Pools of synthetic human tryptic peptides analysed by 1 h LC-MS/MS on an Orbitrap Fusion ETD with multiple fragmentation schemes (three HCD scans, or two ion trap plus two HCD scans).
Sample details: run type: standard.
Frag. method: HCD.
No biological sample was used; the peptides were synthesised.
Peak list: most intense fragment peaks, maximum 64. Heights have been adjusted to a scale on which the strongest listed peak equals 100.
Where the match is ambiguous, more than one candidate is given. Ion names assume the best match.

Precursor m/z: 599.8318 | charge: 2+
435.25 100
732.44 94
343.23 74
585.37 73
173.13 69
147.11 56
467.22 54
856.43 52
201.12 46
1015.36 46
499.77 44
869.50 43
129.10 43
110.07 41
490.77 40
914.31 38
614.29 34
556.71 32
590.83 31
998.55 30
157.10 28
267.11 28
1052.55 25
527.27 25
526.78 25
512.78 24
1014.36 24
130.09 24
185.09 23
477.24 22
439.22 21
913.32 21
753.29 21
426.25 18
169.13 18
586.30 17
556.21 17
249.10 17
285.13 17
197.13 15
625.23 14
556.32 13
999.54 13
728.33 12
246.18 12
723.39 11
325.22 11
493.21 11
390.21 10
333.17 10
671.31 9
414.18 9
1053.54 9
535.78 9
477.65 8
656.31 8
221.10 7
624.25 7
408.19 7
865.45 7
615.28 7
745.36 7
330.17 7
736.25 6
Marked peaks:
147.11: y1
246.18: y2
343.23: y3
585.37: y6
732.44: y7
869.50: y8
435.25: y8(2+)
998.55: y9
499.77: y9(2+)
556.32: y10(2+)
201.12: b2
330.17: b3
467.22: b4
614.29: b5
671.31: b6
728.33: b7
856.43: b8
477.24: b9(2+)
1052.55: b10
526.78: b10(2+)
129.10: y1-18
130.09: y1-17
325.22: y3-18
490.77: y9-18(2+)
173.13: a2
586.30: a5
590.83: p-18(2+)
169.13: internal PV-28
197.13: internal PV
249.10: internal EH-18
267.11: internal EH
285.13: internal HF
390.21: internal FGGK
414.18: internal EHF
110.07: imm. H
Top hit: SLEHFGGKPVK, near certain
Mods: none | Error: -1.3 ppm | Matched intensity: 72% | Order not fixed by the main ion series: none